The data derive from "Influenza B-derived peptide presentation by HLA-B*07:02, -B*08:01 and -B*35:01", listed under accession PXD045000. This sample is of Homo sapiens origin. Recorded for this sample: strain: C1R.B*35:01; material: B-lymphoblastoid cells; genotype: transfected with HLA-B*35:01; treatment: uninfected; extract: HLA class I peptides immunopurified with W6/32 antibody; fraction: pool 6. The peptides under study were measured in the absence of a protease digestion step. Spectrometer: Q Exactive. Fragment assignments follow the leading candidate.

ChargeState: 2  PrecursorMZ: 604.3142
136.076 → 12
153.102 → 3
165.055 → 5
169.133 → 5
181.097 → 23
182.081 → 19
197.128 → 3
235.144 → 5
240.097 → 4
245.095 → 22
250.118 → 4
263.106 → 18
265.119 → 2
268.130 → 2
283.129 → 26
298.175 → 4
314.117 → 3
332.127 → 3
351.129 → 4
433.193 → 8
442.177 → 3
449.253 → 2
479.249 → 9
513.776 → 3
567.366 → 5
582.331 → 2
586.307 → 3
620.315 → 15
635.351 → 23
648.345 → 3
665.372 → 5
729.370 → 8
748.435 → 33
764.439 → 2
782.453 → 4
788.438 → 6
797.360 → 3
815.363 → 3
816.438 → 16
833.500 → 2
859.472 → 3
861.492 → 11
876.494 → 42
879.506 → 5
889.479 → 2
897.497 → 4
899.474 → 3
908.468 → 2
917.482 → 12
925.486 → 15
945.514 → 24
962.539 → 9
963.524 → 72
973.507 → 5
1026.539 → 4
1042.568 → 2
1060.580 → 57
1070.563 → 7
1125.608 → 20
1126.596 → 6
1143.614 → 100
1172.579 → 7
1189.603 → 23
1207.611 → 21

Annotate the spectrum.
182.081 → y1 +Y
283.129 → y2 +T
479.249 → y4 +PV
635.351 → y5 +R
748.435 → y6 +L
876.494 → y7 +Q
963.524 → y8 +S
1060.580 → y9 +P
245.095 → b2 +M[Oxidation]P
332.127 → b3 +S
729.370 → b6 +QLR
925.486 → b8 +PV
1026.539 → b9 +T
513.776 → b9^2
265.119 → y2-H2O
859.472 → y7-NH3
945.514 → y8-H2O
1042.568 → y9-H2O
181.097 → b2-CH4SO
268.130 → b3-CH4SO
314.117 → b3-H2O
442.177 → b4-H2O
665.372 → b6-CH4SO
861.492 → b8-CH4SO
908.468 → b8-NH3
962.539 → b9-CH4SO
897.497 → a8
1207.611 → precursor
169.133 → internal PV-CO
197.128 → internal PV
298.175 → internal PVT
582.331 → internal PSQLR
136.076 → Y immonium

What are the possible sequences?
M[Oxidation]PSQLRPVTY - confident, 99%